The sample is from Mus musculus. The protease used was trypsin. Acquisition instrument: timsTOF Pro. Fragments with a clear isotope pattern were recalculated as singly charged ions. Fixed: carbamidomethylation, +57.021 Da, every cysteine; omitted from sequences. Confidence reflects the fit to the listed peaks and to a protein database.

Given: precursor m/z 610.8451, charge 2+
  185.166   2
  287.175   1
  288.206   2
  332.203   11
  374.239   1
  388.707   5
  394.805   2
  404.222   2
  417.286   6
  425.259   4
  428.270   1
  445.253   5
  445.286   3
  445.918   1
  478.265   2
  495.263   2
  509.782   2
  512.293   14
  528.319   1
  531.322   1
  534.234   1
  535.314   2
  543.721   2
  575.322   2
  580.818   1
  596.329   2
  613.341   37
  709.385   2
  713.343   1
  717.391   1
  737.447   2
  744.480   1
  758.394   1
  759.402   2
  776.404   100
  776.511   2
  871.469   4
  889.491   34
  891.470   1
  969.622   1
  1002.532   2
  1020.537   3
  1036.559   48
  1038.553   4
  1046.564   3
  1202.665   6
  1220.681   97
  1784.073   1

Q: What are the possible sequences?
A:
  ALFLYTSHLR (confidence 0.99)

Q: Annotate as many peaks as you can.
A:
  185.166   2 [?]
  287.175   1 [?]
  288.206   2 [y2+]
  332.203   11 [b3+]
  374.239   1 [?]
  388.707   5 [y6++]
  394.805   2 [?]
  404.222   2 [?]
  417.286   6 [a4+]
  425.259   4 [y3+]
  428.270   1 [?]
  445.253   5 [y7++]
  445.286   3 [b4+]
  445.918   1 [?]
  478.265   2 [?]
  495.263   2 [y4-NH3+]
  509.782   2 [y8-H2O++]
  512.293   14 [y4+]
  528.319   1 [?]
  531.322   1 [?]
  534.234   1 [?]
  535.314   2 [?]
  543.721   2 [?]
  575.322   2 [y9++]
  580.818   1 [?]
  596.329   2 [?]
  613.341   37 [y5+]
  709.385   2 [b6+]
  713.343   1 [?]
  717.391   1 [?]
  737.447   2 [?]
  744.480   1 [?]
  758.394   1 [y6-H2O+]
  759.402   2 [?]
  776.404   100 [y6+]
  776.511   2 [?]
  871.469   4 [y7-H2O+]
  889.491   34 [y7+]
  891.470   1 [?]
  969.622   1 [?]
  1002.532   2 [?]
  1020.537   3 [?]
  1036.559   48 [y8+]
  1038.553   4 [?]
  1046.564   3 [b9+]
  1202.665   6 [?]
  1220.681   97 [precursor+]
  1784.073   1 [?]

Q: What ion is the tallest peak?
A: The peak at m/z 776.404 is y6+: the last 6 residues (YTSHLR), charge 1+.